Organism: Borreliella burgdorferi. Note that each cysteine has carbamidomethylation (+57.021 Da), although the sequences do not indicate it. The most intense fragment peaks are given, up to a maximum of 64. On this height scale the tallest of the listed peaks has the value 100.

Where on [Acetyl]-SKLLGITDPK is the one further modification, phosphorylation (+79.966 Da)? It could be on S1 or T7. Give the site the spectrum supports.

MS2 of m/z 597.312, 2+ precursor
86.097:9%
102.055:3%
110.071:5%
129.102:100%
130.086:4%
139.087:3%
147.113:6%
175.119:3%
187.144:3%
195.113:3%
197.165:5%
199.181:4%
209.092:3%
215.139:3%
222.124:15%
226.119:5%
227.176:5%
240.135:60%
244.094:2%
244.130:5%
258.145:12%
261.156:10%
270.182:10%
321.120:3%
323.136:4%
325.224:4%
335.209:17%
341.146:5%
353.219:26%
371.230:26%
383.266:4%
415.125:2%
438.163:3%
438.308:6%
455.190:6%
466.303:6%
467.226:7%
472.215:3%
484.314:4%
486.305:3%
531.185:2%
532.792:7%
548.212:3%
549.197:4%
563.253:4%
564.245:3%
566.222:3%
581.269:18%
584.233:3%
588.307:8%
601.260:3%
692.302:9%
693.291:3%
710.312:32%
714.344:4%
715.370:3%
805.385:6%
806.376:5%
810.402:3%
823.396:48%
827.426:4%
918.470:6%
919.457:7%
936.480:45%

T7 is the site: [Acetyl]-SKLLGIT[Phospho]DPK. Putting the modification on T7 matches y6 at 710.312, y7 at 823.396 and y8 at 936.480; putting it on S1 does not.

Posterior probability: 98%
Assignments:
mz,ion
129.102,y1-H2O
240.135,b2-H2O
823.396,y7
936.480,y8
710.312,y6
371.230,b3
353.219,b3-H2O
258.145,b2
692.302,y6-H2O
86.097,Imm-L/I
588.307,prec-H2O++
919.457,y8-NH3
532.792,y9++
466.303,b4-H2O
918.470,y8-H2O
147.113,y1
805.385,y7-H2O
806.376,y7-NH3
227.176,internal LL
130.086,y1-NH3
199.181,internal LL-CO
484.314,b4
693.291,y6-NH3
102.055,a1